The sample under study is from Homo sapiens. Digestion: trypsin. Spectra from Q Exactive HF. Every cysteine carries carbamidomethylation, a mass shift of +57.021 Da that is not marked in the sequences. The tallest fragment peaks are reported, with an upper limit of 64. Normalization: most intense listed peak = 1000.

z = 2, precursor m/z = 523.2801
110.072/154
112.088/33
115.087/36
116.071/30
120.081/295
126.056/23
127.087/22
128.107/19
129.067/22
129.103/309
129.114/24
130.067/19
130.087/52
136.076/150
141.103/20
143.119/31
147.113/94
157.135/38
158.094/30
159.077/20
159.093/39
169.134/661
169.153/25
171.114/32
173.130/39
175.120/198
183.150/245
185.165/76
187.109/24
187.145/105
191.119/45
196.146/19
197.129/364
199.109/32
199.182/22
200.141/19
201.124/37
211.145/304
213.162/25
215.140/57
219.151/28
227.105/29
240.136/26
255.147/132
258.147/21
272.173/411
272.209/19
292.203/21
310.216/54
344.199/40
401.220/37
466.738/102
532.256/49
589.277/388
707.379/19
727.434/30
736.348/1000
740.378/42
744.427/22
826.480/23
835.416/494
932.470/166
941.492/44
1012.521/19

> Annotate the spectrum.
736.348 = y6 | 169.134 = int. PV-CO | 835.416 = y7 | 272.173 = y2 | 589.277 = y5 | 197.129 = int. PV | 211.145 = b2 | 120.081 = immonium F | 183.150 = a2 | 175.120 = y1 | 932.470 = y8 | 255.147 = y2-NH3 | 466.738 = y8++ | 310.216 = b3 | 532.256 = y4 | 344.199 = int. PVF | 401.220 = y3 | 112.088 = immonium R-NH3 | 199.109 = int. EP-CO | 158.094 = y1-NH3 | 227.105 = int. EP | 129.114 = immonium R | 292.203 = b3-H2O

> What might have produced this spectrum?
LPVFGMEPR [99%]

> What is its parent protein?
CCN family member 1 (CCN1, O00622), residues 210 to 218.

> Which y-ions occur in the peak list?
y1, y2, y3, y4, y5, y6, y7 and y8.

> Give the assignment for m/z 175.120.
What appears at m/z 175.120 is y1, namely the last residue (R), charge 1+.

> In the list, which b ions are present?
b2 and b3.